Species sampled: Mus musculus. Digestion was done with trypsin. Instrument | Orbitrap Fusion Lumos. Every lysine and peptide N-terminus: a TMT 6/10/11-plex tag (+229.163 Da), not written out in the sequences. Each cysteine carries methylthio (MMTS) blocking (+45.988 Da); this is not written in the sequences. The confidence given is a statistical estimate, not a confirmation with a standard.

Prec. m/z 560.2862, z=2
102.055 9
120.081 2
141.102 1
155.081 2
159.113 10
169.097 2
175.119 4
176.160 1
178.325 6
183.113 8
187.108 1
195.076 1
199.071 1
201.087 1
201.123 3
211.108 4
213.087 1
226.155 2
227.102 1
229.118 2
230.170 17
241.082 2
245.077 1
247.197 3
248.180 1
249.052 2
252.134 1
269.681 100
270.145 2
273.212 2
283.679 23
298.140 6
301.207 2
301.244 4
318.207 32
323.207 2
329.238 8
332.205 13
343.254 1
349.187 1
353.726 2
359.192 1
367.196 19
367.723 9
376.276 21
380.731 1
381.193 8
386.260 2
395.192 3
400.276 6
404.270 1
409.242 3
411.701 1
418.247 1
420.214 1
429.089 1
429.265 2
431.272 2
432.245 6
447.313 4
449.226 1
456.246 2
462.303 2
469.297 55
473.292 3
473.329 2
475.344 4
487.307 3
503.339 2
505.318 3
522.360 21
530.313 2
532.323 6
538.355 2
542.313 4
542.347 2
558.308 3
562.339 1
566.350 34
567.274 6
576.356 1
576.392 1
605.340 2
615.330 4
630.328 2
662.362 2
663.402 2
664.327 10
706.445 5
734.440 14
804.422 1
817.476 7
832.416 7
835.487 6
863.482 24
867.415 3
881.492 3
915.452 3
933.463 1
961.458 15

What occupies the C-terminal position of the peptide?
Serine, written S.

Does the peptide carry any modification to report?
Yes, the peptide carries phosphorylation on S3.

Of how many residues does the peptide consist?
Length: 9 residues.

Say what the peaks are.
359.19 = y4, 456.25 = y5, 329.24 = b1, 400.28 = b2, 567.27 = b3, 664.33 = b4, 915.45 = b7, 187.11 = y2-H2O, 469.30 = b3-H3PO4, 566.35 = b4-H3PO4, 663.40 = b5-H3PO4, 817.48 = b7-H3PO4, 301.24 = a1, 252.13 = int(PPG), 349.19 = int(PPPG), 230.17 = tag ion

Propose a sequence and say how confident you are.
VAS(+79.97)PPPGVS (confidence 0.99)

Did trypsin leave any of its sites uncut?
No.